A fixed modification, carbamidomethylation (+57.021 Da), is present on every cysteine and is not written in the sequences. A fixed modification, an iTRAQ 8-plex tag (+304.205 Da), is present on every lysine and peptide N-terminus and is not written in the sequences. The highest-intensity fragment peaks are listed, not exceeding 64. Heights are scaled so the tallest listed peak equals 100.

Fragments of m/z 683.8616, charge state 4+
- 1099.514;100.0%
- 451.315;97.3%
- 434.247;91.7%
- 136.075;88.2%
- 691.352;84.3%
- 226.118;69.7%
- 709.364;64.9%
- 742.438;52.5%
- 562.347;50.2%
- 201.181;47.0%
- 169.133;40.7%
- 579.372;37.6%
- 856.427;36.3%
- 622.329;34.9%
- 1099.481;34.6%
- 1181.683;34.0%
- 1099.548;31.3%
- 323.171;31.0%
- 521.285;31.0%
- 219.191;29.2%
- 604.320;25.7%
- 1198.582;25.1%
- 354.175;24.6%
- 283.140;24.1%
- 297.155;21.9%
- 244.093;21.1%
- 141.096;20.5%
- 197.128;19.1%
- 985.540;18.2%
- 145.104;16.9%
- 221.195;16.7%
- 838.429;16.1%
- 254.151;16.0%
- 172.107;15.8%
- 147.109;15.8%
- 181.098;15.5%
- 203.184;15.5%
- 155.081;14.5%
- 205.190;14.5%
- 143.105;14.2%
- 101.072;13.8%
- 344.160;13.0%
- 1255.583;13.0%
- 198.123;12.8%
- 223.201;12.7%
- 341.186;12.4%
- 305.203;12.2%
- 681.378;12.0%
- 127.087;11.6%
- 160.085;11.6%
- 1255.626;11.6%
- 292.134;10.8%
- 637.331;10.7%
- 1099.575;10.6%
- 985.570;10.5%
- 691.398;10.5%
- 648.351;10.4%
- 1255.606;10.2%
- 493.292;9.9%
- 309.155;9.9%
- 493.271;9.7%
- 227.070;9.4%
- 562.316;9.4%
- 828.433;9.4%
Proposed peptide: ESTSFQDVGPQAPVGSVYQK
Conf.: 99%
Mods: only the fixed ones
Elemental formula: C107[13C]14H190N30[15N]2O39
Calculated monoisotopic mass: 2731.4278 Da
Bond coverage: 13 of 19
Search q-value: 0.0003
Protein match: Drebrin-like protein (Dbnl, Q62418)
Position in protein: 145-164
Neutral mass: 2731.417 Da
Order not shown by the fragments: Q6-D7, P10-A12, P13-V14, G15-V17
Peaks accounted for:
- 1099.514;100.0% (b7)
- 451.315;97.3% (y1)
- 434.247;91.7% (b1)
- 136.075;88.2% (immonium Y)
- 691.352;84.3% (b4-18)
- 226.118;69.7% (internal-PQ)
- 709.364;64.9% (b4)
- 742.438;52.5% (y3)
- 562.347;50.2% (y2-17)
- 201.181;47.0% (unassigned)
- 169.133;40.7% (internal-PV-28)
- 579.372;37.6% (y2)
- 856.427;36.3% (b5)
- 622.329;34.9% (b3)
- 1099.481;34.6% (unassigned)
- 1181.683;34.0% (y8)
- 1099.548;31.3% (unassigned)
- 323.171;31.0% (unassigned)
- 521.285;31.0% (b2)
- 219.191;29.2% (unassigned)
- 604.320;25.7% (b3-18)
- 1198.582;25.1% (b8)
- 354.175;24.6% (internal-GPQA)
- 283.140;24.1% (internal-GPQ)
- 297.155;21.9% (internal-PQA)
- 244.093;21.1% (internal-QD)
- 141.096;20.5% (unassigned)
- 197.128;19.1% (internal-PV)
- 985.540;18.2% (unassigned)
- 145.104;16.9% (unassigned)
- 221.195;16.7% (unassigned)
- 838.429;16.1% (b5-18)
- 254.151;16.0% (internal-VGP)
- 172.107;15.8% (unassigned)
- 147.109;15.8% (unassigned)
- 181.098;15.5% (unassigned)
- 203.184;15.5% (unassigned)
- 155.081;14.5% (internal-GP)
- 205.190;14.5% (unassigned)
- 143.105;14.2% (unassigned)
- 101.072;13.8% (unassigned)
- 344.160;13.0% (unassigned)
- 1255.583;13.0% (unassigned)
- 198.123;12.8% (internal-PQ-28)
- 223.201;12.7% (unassigned)
- 341.186;12.4% (unassigned)
- 305.203;12.2% (unassigned)
- 681.378;12.0% (unassigned)
- 127.087;11.6% (internal-GP-28)
- 160.085;11.6% (unassigned)
- 1255.626;11.6% (unassigned)
- 292.134;10.8% (unassigned)
- 637.331;10.7% (unassigned)
- 1099.575;10.6% (unassigned)
- 985.570;10.5% (y6)
- 691.398;10.5% (unassigned)
- 648.351;10.4% (unassigned)
- 1255.606;10.2% (b9)
- 493.292;9.9% (a2)
- 309.155;9.9% (unassigned)
- 493.271;9.7% (internal-PQAPV)
- 227.070;9.4% (unassigned)
- 562.316;9.4% (unassigned)
- 828.433;9.4% (a5)

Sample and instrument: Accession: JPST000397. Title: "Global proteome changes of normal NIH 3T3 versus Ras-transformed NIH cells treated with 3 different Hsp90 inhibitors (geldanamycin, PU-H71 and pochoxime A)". The sample analysed here came from Mus musculus. The sample: material: cultured fibroblast cells; time: 24 h treatment; medium: DMEM with 10% fetal bovine serum; mixed in run: normal NIH-3T3 and Ras-transformed NIH-3T3 cells treated with vehicle (DMSO), geldanamycin, PU-H71 or pochoxime A. Proteins were cut into peptides with trypsin. Run on TripleTOF 5600.